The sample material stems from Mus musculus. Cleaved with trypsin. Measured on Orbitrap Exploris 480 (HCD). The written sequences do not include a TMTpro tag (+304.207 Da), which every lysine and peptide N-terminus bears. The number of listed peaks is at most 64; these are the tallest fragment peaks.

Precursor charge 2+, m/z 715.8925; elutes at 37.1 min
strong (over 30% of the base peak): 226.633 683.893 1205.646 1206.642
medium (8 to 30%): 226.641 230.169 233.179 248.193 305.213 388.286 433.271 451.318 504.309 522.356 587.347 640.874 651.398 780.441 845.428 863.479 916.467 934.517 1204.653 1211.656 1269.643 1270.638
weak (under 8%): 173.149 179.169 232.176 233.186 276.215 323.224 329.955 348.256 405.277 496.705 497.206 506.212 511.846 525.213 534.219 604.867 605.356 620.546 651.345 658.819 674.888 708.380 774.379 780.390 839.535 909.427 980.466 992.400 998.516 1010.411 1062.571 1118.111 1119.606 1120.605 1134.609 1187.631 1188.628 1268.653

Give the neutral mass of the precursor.
1429.770 Da [(m/z − 1.00728) × 2].

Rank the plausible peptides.
1. QAM[Oxidation]EEAK [99%]

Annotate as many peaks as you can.
683.89 = precursor-CH4SO 2+, 451.32 = y1, 433.27 = b1, 305.21 = whole tag, 934.52 = y6-CH4SO, 522.36 = y2, 845.43 = b5-CH4SO, 780.44 = y4, 504.31 = b2, 916.47 = b6-CH4SO, 651.40 = y3, 863.48 = y5-CH4SO, 587.35 = b3-CH4SO, 405.28 = a1, 980.47 = b6, 998.52 = y6, 780.39 = b4, 909.43 = b5, 651.35 = b3

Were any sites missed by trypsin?
No site was missed.

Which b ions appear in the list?
b1, b2, b3, b4, b5 and b6.